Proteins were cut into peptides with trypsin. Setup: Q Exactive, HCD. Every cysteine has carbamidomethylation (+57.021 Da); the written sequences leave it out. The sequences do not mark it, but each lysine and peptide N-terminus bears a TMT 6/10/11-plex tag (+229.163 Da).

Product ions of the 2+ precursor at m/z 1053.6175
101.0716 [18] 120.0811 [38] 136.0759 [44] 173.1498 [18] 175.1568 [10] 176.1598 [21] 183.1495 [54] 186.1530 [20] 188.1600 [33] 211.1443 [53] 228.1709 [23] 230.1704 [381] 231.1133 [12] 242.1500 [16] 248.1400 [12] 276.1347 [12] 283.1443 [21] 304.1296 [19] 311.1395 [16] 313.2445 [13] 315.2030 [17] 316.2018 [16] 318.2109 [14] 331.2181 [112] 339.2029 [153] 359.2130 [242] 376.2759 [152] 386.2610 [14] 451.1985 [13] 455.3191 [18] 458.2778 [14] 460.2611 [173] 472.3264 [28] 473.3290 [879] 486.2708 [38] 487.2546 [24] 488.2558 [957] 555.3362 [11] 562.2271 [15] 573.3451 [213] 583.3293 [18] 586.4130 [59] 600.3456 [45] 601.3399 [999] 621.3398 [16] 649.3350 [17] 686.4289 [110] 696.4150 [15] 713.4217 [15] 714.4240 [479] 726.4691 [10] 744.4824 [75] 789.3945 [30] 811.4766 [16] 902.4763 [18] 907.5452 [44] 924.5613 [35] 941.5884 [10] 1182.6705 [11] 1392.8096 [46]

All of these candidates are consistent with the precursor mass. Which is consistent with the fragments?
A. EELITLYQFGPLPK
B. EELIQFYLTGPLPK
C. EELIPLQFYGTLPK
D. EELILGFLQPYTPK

C, sequence EELIPLQFYGTLPK.

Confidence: very strong, 99%
Assignments: {"601.3399": "b3", "488.2558": "b2", "473.3290": "y2", "714.4240": "b4", "230.1704": "intact tag", "359.2130": "b1", "573.3451": "a3", "460.2611": "a2", "339.2029": "int(PLQ)", "376.2759": "y1", "331.2181": "a1", "686.4289": "a4", "744.4824": "y5", "586.4130": "y3", "183.1495": "int(IP-CO)", "211.1443": "int(IP)", "1392.8096": "y10", "907.5452": "y6", "136.0759": "imm Y", "120.0811": "imm F", "486.2708": "int(PLQF)", "924.5613": "b6", "283.1443": "int(FY-CO)", "583.3293": "b3-H2O", "455.3191": "y2-H2O", "101.0716": "imm Q", "649.3350": "int(PLQFY)", "811.4766": "b5", "311.1395": "int(FY)", "242.1500": "int(LQ)", "696.4150": "b4-H2O", "276.1347": "int(QF)", "248.1400": "int(QF-CO)", "1182.6705": "y8", "726.4691": "y5-H2O"}